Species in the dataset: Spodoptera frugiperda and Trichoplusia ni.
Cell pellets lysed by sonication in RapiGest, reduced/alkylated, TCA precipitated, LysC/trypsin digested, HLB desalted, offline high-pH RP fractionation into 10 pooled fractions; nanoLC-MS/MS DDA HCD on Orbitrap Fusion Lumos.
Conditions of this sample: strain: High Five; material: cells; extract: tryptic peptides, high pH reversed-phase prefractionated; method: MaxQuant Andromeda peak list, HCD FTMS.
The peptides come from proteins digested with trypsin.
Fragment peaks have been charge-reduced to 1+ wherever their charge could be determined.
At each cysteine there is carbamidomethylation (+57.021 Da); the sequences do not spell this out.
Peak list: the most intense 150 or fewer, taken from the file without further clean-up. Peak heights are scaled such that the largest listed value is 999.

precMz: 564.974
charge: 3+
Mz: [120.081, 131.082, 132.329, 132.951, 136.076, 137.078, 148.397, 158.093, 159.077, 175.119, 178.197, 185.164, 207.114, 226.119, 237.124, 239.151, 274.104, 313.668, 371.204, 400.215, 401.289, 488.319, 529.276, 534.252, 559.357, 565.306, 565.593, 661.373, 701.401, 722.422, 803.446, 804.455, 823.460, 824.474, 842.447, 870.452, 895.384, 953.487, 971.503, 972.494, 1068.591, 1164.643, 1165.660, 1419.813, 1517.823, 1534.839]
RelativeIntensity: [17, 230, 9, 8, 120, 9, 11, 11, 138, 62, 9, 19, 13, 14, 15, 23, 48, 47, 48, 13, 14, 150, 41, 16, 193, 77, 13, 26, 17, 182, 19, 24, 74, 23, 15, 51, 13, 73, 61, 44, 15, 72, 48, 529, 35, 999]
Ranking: {"SADVRPPFTYASLIR": "very strong"}
Calculated monoisotopic mass: 1691.8995 Da
Explained intensity: 88%
Backbone bonds with an ion: 11 of 14
Precursor neutral mass: 1691.900 Da
Annotation: 120.081: imm. F; 131.082: a_2; 136.076: imm. Y; 137.078: imm. Y+i; 158.093: y_1-NH3; 159.077: b_2; 175.119: y_1; 274.104: b_3; 313.668: b_6^2; 371.204: int(DVR); 401.289: y_3; 488.319: y_4; 529.276: b_5; 559.357: y_5; 701.401: y_12-H2O^2; 722.422: y_6; 803.446: y_14^2; 823.460: y_7; 870.452: b_8; 953.487: b_9-H2O; 971.503: b_9; 1164.643: y_10; 1419.813: y_12; 1517.823: y_13-NH3; 1534.839: y_13